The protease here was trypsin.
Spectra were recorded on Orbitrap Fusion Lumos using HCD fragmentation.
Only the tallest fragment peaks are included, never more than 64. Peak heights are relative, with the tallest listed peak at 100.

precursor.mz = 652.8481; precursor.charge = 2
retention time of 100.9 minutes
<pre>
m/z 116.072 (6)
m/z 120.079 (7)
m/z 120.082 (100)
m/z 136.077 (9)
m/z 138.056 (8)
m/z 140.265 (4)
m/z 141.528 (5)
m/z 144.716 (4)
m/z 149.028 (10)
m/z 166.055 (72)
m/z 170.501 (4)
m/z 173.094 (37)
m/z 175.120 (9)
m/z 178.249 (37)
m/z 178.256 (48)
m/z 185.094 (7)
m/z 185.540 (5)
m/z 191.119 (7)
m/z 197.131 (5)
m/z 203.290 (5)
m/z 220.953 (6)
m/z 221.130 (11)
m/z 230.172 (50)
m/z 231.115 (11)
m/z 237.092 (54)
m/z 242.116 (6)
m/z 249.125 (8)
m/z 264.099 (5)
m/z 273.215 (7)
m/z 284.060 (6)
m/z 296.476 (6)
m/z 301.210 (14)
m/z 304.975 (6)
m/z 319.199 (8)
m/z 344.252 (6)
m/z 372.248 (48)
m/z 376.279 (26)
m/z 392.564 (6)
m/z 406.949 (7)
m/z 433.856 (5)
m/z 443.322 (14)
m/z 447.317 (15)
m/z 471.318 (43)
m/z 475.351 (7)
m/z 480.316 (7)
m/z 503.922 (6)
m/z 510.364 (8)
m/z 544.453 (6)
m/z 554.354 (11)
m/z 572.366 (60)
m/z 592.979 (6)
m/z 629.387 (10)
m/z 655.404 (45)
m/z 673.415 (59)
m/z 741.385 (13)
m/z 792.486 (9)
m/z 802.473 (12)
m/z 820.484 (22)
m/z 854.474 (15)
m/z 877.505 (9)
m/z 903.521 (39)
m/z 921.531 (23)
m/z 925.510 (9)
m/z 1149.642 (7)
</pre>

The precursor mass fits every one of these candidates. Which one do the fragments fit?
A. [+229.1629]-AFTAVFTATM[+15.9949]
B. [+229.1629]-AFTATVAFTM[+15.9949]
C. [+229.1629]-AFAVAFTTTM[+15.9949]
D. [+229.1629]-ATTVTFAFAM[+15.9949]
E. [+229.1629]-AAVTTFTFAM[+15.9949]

Selected: E, [+229.1629]-AAVTTFTFAM[+15.9949]. Ion matches (b and y): 2 for A, 3 for B, 2 for C, 4 for D and 9 for E.

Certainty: 0.99
Fragment assignments: 120.082: imm F, 166.055: y1, 572.366: b4, 673.415: b5, 237.092: y2, 230.172: intact tag, 372.248: b2, 655.404: b5-H2O, 471.318: b3, 903.521: b7-H2O, 173.094: y2-CH4SO, 921.531: b7, 820.484: b6, 443.322: a3, 301.210: b1, 802.473: b6-H2O, 554.354: b4-H2O, 231.115: int TF-H2O, 221.130: int TF-CO, 792.486: a6, 249.125: int TF, 273.215: a1, 344.252: a2